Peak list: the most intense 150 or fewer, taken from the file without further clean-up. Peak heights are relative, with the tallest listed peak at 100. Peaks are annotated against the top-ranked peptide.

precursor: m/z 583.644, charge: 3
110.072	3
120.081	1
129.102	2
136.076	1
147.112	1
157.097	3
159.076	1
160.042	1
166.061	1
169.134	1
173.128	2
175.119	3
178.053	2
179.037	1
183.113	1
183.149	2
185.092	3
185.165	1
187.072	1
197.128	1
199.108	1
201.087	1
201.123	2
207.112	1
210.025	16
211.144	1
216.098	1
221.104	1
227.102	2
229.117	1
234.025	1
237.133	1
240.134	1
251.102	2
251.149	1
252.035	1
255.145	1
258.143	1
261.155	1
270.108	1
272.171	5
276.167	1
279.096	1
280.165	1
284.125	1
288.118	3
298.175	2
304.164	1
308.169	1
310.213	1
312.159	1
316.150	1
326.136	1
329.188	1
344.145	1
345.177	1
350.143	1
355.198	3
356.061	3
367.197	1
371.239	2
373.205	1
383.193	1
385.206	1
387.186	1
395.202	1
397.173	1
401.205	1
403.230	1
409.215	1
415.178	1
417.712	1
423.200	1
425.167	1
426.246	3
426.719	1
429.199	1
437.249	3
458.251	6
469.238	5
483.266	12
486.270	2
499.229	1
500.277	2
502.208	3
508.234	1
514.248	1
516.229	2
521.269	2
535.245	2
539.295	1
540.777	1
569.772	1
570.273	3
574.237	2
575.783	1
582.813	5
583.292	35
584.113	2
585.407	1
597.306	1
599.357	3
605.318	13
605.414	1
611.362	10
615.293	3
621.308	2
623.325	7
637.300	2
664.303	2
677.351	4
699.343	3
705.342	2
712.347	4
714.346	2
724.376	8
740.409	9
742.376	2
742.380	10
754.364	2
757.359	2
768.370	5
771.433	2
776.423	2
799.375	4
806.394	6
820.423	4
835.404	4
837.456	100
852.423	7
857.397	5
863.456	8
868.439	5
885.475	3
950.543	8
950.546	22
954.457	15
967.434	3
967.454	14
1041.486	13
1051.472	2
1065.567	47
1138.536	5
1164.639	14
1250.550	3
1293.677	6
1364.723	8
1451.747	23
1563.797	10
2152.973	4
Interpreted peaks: y1 +R (175.12), y2 +P (272.17), y4 +PG (426.25), y5 +G (483.27), y6 +K (611.36), y7 +E (740.41), y8 +P (837.46), y9 +L (950.54), y10 +D (1065.57), y11 +V (1164.64), y12 +E (1293.68), y13 +A (1364.72), y14 +S (1451.75), b2 +SP (185.09), b3 +L (298.18), b4 +S (385.21), b8 (799.38), y2-17 (255.15), y4-17 (409.22), y8-17 (820.42), b3-18 (280.17), b4-18 (367.20), a2 (157.10), internal-SA (159.08), internal-LS-28 (173.13), internal-LS-18 (183.11), internal-PL-28 (183.15), internal-PE-28 (199.11), internal-AE (201.09), internal-LS (201.12), internal-PL (211.14), internal-PE (227.10), internal-EV (229.12), internal-EK-18 (240.13), internal-EK (258.14), internal-SAE-18 (270.11), internal-SAE (288.12), internal-EVD-18 (326.14), internal-EVD (344.15), internal-PEK (355.20), internal-SAEV (387.19), internal-LSAE (401.21)
Candidate sequences:
#1 SPLSAEVDLPEKGPGPR [secure]
Calculated monoisotopic mass: 1747.9105 Da
Matched intensity: 46%
Backbone bonds with an ion: 14 of 16
From protein: Exostosin-2 (EXT2, Q93063)
Protein positions: 234-250
Cleavage: one end was not made by the enzyme
Residues the ladder does not order: S1-P2, P14-G15

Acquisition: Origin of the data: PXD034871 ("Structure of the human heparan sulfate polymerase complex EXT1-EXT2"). Sampled organism(s): Homo sapiens. Sample conditions: strain: FreeStyle 293-F; material: purified recombinant protein complex (EXT1-EXT2); genotype: co-expression of N-terminally truncated EXT1 and EXT2 (His-tagged, secreted); extract: in-gel trypsin digest. The proteins had been digested by trypsin. The mass spectrometer used for acquisition was Q Exactive.